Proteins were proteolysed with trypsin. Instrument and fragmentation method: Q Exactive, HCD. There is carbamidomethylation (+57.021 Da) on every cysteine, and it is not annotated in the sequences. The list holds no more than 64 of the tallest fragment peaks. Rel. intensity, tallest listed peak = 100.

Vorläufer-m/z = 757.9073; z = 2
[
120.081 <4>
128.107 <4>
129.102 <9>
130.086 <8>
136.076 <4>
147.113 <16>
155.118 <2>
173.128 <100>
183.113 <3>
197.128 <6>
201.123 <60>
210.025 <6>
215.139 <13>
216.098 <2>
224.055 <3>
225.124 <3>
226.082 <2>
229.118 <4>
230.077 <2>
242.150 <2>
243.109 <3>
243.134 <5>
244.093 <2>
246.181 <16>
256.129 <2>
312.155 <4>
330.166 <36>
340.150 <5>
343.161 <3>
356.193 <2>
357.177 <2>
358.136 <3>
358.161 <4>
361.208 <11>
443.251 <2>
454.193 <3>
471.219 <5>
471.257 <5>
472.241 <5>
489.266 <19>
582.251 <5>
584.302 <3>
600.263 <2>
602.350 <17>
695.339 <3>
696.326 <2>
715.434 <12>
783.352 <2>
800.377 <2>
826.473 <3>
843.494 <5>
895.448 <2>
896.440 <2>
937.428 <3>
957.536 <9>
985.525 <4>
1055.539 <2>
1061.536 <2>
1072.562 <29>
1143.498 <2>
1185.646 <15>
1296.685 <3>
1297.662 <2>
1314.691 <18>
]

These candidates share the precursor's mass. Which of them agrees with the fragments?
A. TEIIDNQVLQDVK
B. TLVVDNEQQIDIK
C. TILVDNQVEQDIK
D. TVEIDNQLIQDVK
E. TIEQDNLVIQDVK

D
Series b and y, matched ions: 5 for A, 2 for B, 2 for C, 15 for D and 7 for E.

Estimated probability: 0.99
Annotated peaks:
mz,ion
147.113,y(1)
246.181,y(2)
361.208,y(3)
489.266,y(4)
602.350,y(5)
715.434,y(6)
843.494,y(7)
957.536,y(8)
1072.562,y(9)
1185.646,y(10)
1314.691,y(11)
201.123,b(2)
330.166,b(3)
443.251,b(4)
800.377,b(7)
129.102,y(1)-H2O
130.086,y(1)-NH3
471.257,y(4)-H2O
472.241,y(4)-NH3
826.473,y(7)-NH3
1055.539,y(9)-NH3
1296.685,y(11)-H2O
1297.662,y(11)-NH3
183.113,b(2)-H2O
312.155,b(3)-H2O
783.352,b(7)-NH3
895.448,b(8)-H2O
896.440,b(8)-NH3
173.128,a(2)
215.139,int EI-CO
216.098,int QD-CO
225.124,int EI-H2O
229.118,int VE
230.077,int DN
242.150,int QL
243.109,int NQ
243.134,int EI
244.093,int QD
340.150,int EID-H2O
343.161,int IDN
356.193,int NQL
357.177,int IQD
358.136,int DNQ
358.161,int EID
471.219,int IDNQ